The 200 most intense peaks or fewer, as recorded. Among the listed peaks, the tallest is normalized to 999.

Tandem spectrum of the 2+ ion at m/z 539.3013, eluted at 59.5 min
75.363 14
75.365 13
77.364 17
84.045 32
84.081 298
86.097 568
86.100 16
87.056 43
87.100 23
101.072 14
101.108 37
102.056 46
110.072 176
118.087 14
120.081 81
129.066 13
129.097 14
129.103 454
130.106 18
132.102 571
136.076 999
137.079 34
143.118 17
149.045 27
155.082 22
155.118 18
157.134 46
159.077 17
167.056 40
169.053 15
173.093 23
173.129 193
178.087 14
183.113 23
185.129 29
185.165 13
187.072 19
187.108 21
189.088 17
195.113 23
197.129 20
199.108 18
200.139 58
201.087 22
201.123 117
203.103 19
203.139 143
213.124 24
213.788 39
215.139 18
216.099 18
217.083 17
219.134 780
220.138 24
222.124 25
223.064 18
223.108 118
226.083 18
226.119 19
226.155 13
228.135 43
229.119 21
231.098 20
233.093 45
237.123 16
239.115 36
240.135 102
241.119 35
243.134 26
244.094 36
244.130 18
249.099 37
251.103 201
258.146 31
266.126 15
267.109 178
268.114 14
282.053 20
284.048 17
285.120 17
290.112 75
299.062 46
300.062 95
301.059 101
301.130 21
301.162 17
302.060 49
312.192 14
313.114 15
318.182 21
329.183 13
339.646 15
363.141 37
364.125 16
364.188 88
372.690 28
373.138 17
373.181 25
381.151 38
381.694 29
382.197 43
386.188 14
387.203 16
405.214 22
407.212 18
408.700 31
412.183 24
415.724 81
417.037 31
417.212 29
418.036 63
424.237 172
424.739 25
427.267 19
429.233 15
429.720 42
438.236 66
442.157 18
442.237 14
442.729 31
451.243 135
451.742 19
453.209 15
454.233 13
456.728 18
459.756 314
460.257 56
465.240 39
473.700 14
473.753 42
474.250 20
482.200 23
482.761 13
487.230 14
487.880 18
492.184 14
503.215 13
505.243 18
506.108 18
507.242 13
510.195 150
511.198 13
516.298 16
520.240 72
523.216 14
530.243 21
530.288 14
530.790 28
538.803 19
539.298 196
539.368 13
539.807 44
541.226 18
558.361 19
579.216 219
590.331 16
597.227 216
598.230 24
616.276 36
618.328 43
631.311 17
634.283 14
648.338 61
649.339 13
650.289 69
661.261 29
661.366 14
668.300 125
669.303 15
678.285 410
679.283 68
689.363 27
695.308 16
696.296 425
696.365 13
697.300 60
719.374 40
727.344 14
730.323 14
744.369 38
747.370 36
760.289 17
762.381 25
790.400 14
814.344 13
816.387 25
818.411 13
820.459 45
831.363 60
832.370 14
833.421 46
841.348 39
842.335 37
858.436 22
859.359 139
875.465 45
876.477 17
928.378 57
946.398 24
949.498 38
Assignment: KEFDKNIAL
Match probability: 0.99
Runners-up: none found
Calculated monoisotopic mass: 1076.5866 Da; Bonds covered: 8 of 8; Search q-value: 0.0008; From protein: FYVE, RhoGEF and PH domain-containing protein 6 (FGD6, Q6ZV73); Organism: Homo sapiens; Observed mass: 1076.588 Da; Order not shown by the fragments: none
Explained peaks: 132.10 y1; 203.14 y2; 558.36 y5; 820.46 y7; 949.50 y8; 258.15 b2; 405.21 b3; 520.24 b4; 648.34 b5; 762.38 b6; 381.69 b6++; 875.47 b7; 438.24 b7++; 473.75 b8++; 185.13 y2-H2O; 240.14 b2-H2O; 241.12 b2-NH3; 387.20 b3-H2O; 503.22 b4-NH3; 631.31 b5-NH3; 744.37 b6-H2O; 372.69 b6-H2O++; 373.18 b6-NH3++; 858.44 b7-NH3; 429.23 b7-H2O++; 429.72 b7-NH3++; 465.24 b8-NH3++; 101.11 a1; 530.79 parent-NH3++; 427.27 internal-KNIA; 505.24 internal-FDKN; 84.05 E-H2O immonium; 84.08 K-NH3 immonium; 86.10 L/I immonium; 87.06 N immonium; 102.06 E immonium; 120.08 F immonium; 87.10 L/I immonium isotope; 474.25 b8++ isotope; 649.34 b5 isotope

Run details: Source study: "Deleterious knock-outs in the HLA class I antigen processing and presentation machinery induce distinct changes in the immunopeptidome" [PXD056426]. Origin (species): Homo sapiens. Sample details: strain: HAP1; material: cultured cells; extract: HLA class I immunopeptides (W6/32 immunoprecipitation). The peptides went into the measurement without being digested by a protease. How were the spectra acquired? On Q Exactive HF, using HCD.